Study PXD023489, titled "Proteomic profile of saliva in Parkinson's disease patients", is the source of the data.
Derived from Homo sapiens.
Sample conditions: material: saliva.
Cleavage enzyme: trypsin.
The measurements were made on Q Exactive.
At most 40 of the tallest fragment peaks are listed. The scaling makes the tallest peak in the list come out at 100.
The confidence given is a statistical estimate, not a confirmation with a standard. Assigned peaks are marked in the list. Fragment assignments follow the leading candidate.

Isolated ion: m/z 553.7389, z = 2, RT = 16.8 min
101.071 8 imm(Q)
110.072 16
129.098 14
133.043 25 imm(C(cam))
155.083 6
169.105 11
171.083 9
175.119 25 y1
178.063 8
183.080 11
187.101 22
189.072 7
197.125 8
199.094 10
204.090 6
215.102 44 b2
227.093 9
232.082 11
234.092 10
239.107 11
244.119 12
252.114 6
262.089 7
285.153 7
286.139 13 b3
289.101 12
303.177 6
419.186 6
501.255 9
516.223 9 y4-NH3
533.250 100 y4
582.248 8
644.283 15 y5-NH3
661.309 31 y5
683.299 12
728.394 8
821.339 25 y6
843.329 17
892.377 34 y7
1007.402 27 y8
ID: VDAC(cam)QPTC(cam)R
Certainty: 99%
Mods: carbamidomethylation on C4 and carbamidomethylation on C8; Monoisotopic mass: 1105.4645 Da; Share of listed intensity explained: 56%; Backbone bonds with an ion: 6 of 8; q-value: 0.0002; Protein's organism: Homo sapiens; Observed mass: 1105.463 Da; Order not shown by the fragments: P6-C8